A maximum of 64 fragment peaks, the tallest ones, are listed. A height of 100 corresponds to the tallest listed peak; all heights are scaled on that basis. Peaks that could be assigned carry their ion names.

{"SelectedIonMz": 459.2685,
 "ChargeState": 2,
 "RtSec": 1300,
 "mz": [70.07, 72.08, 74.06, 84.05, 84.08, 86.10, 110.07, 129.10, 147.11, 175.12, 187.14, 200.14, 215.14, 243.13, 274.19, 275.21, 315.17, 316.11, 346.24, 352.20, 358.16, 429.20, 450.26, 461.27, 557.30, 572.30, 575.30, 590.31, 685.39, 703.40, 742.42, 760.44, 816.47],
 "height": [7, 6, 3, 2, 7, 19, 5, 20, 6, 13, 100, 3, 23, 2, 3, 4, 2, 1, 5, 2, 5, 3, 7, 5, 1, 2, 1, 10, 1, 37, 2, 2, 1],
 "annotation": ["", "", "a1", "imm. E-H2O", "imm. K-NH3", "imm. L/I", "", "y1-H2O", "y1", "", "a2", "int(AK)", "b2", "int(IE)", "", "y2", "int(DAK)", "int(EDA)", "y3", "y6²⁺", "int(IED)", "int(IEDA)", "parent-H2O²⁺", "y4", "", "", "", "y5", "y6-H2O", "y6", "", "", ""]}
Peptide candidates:
1. TIIEDAKK (0.99)
Mods: none | Monoisotopic mass: 916.5229 Da | Error: -0.5 ppm | Explained intensity: 86% | Cleavages seen: 6 of 7 | Protein: MICOS complex subunit Mic60 (Immt, Q8CAQ8) | Species: Mus musculus | Residues the ladder does not order: T1-I2

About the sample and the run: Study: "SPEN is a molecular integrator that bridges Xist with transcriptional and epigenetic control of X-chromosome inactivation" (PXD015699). The sample derives from Mus musculus. Conditions of this sample: material: nuclear extract; extract: GFP-trap immunoprecipitate. Proteins were cut into peptides with trypsin. Fragment spectra were generated by HCD and measured on Q Exactive HF-X.